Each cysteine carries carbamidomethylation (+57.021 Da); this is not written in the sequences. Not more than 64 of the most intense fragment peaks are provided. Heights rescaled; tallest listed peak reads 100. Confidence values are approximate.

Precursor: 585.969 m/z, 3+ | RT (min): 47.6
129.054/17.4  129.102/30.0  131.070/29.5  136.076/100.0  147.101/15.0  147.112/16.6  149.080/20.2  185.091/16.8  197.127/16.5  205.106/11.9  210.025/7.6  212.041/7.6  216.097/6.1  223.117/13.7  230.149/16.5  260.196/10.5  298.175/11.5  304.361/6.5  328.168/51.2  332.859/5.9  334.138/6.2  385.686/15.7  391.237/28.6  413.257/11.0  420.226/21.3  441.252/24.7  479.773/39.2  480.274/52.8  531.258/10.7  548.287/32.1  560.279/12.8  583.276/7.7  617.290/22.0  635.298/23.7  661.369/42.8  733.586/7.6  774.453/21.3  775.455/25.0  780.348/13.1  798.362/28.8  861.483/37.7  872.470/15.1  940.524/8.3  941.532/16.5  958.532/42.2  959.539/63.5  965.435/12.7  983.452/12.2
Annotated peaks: 129.102 y1-18, 136.076 immonium Y, 147.112 y1, 185.091 int. PS, 230.149 b2, 260.196 y2, 298.175 int. PSL, 420.226 y3, 479.773 y8^2, 531.258 y4-17, 548.287 y4, 617.290 b7-18, 635.298 b7, 661.369 y5, 774.453 y6, 780.348 b8-18, 798.362 b8, 861.483 y7, 940.524 y8-18, 958.532 y8
Possible peptides:
- TKSSGSSYPSLLQCLK, almost certain
Bond coverage: 10 of 15; Species: Sus scrofa; Stretches of unproven order: T1-K2, S3-S7

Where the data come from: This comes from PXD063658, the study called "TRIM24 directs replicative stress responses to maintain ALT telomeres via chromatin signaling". The sample comes from Homo sapiens. The sample: material: cells; extract: streptavidin pull-down of biotinylated proteins. Digestion: trypsin. Acquisition: HCD on Orbitrap Fusion Lumos.